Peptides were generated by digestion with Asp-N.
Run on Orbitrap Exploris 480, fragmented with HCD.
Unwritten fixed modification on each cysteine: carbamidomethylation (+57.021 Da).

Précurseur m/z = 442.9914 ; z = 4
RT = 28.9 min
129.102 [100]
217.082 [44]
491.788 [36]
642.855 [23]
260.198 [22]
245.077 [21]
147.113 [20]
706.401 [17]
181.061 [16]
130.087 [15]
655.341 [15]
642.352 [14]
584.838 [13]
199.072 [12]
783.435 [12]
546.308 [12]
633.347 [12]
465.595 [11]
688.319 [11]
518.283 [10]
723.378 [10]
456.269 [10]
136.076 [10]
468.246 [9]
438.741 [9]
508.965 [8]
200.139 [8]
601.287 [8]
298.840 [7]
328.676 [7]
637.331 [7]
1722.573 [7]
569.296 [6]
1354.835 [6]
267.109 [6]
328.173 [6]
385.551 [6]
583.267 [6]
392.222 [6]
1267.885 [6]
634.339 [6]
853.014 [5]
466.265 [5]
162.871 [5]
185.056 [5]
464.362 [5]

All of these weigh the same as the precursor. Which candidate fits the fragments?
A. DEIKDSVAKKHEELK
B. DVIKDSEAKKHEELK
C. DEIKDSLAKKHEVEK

A (DEIKDSVAKKHEELK).

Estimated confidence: 99%
Annotation:
129.102: y1-H2O
130.087: y1-NH3
147.113: y1
200.139: int AK
217.082: a2
245.077: b2
260.198: y2
267.109: int HE
328.173: y5(2+)
392.222: y6(2+)
438.741: p-NH3(4+)
456.269: y7(2+)
468.246: b4-H2O
491.788: y8(2+)
508.965: y13(3+)
518.283: y4
583.267: b5-H2O
584.838: y10(2+)
601.287: b5
633.347: y11-H2O(2+)
637.331: y5-H2O
642.352: y11(2+)
655.341: y5
688.319: b6
706.401: y12(2+)
783.435: y6